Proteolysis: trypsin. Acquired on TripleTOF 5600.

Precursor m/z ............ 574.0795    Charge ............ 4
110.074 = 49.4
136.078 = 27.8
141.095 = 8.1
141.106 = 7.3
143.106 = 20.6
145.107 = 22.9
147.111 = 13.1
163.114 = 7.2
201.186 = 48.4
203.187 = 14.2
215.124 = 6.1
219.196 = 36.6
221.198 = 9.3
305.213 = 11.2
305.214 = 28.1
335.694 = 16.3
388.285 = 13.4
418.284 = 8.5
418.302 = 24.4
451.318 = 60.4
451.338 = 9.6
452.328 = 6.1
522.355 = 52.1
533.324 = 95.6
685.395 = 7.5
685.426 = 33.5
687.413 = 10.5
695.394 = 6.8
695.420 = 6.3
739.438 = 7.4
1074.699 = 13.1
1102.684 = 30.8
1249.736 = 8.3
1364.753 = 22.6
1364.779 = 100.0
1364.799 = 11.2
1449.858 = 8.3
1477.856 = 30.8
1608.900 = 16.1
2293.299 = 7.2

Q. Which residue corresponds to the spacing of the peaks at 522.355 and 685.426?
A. Delta = 163.071; match: tyrosine (Y) (residue mass 163.063).

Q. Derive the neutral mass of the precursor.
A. 2292.289 Da. Working: subtract the proton mass 1.00728 from the m/z, then multiply by 4.

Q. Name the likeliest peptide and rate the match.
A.
#1 [iTRAQ8plex]-IDHK[iTRAQ8plex]FDLMYAK[iTRAQ8plex] - 0.99

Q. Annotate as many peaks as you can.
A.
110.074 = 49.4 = unknown
136.078 = 27.8 = imm. Y
141.095 = 8.1 = unknown
141.106 = 7.3 = unknown
143.106 = 20.6 = unknown
145.107 = 22.9 = unknown
147.111 = 13.1 = unknown
163.114 = 7.2 = unknown
201.186 = 48.4 = unknown
203.187 = 14.2 = unknown
215.124 = 6.1 = unknown
219.196 = 36.6 = unknown
221.198 = 9.3 = unknown
305.213 = 11.2 = cleaved tag
305.214 = 28.1 = unknown
335.694 = 16.3 = b3++
388.285 = 13.4 = unknown
418.284 = 8.5 = unknown
418.302 = 24.4 = b1
451.318 = 60.4 = y1
451.338 = 9.6 = unknown
452.328 = 6.1 = unknown
522.355 = 52.1 = y2
533.324 = 95.6 = b2
685.395 = 7.5 = internal-DHK[iTRAQ8plex]
685.426 = 33.5 = y3
687.413 = 10.5 = unknown
695.394 = 6.8 = unknown
695.420 = 6.3 = unknown
739.438 = 7.4 = b7++
1074.699 = 13.1 = unknown
1102.684 = 30.8 = b4
1249.736 = 8.3 = unknown
1364.753 = 22.6 = unknown
1364.779 = 100.0 = b6
1364.799 = 11.2 = unknown
1449.858 = 8.3 = a7
1477.856 = 30.8 = b7
1608.900 = 16.1 = b8
2293.299 = 7.2 = p